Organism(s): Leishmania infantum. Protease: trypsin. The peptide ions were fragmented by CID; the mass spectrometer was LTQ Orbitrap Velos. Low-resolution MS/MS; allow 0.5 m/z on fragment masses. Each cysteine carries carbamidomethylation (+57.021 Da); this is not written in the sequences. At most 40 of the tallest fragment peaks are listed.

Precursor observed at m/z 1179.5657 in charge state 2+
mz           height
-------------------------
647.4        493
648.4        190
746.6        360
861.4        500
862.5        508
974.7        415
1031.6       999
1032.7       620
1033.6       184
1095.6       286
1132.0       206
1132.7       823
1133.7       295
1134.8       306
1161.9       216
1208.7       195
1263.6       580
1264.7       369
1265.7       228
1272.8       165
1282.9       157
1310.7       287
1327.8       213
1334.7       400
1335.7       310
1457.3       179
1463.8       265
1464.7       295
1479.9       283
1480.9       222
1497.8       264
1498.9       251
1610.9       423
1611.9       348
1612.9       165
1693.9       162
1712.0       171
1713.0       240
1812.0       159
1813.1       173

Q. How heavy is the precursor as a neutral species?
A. 2357.117 Da, from (m/z − 1.00728) × 2.

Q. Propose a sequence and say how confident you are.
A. FSEALSLFEAMTGIDVGEGDAAK (99%)

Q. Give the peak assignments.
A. 647.4 is y7, 648.4 is y7+i, 746.6 is y8, 861.4 is y9, 862.5 is y17²⁺, 974.7 is y10, 1031.6 is y11, 1032.7 is y11+i, 1095.6 is b10, 1132.7 is y12, 1133.7 is y12+i, 1208.7 is b11-H2O, 1263.6 is y13, 1264.7 is y13+i, 1327.8 is b12, 1334.7 is y14, 1335.7 is y14+i, 1463.8 is y15, 1464.7 is y15+i, 1479.9 is b14-H2O, 1480.9 is b14-H2O+i, 1497.8 is b14, 1498.9 is b14+i, 1610.9 is y16, 1611.9 is y16+i, 1693.9 is b16-H2O, 1712.0 is b16

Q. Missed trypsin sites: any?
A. Count: 0.

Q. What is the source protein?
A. Kinesin-like protein (LINF_190007400, A0A6L0XIJ3), residues 255 to 277.